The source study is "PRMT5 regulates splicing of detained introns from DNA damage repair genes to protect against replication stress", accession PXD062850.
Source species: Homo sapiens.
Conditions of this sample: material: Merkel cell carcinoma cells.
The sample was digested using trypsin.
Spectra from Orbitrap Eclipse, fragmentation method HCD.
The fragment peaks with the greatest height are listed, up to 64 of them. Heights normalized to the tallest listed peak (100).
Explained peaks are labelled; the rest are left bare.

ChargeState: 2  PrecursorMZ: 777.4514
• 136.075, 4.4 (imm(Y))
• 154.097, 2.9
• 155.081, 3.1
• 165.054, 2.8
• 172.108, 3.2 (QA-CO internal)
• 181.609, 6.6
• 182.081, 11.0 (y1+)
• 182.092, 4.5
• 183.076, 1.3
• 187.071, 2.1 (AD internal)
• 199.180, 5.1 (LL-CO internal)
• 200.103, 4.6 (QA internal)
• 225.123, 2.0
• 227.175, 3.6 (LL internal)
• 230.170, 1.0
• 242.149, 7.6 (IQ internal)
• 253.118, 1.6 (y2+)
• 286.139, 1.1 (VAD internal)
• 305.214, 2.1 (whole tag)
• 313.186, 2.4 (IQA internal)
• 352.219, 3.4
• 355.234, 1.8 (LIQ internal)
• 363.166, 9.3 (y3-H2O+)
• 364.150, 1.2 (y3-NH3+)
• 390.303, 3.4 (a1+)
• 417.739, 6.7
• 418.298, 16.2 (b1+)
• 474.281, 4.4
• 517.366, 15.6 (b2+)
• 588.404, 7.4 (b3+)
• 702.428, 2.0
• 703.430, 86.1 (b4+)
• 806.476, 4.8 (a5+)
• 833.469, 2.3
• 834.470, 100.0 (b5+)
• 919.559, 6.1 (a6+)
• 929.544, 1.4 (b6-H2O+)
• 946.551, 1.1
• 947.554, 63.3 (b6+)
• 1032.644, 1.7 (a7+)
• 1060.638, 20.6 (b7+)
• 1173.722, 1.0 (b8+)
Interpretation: [TMTpro]-LVADMLLIQAY [99%]
Mods: a TMTpro tag on the N-terminus; Calculated monoisotopic mass: 1552.8859 Da; Precursor error: +1.5 ppm; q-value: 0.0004; Specificity: one end was not made by the enzyme; Residues the ladder does not order: none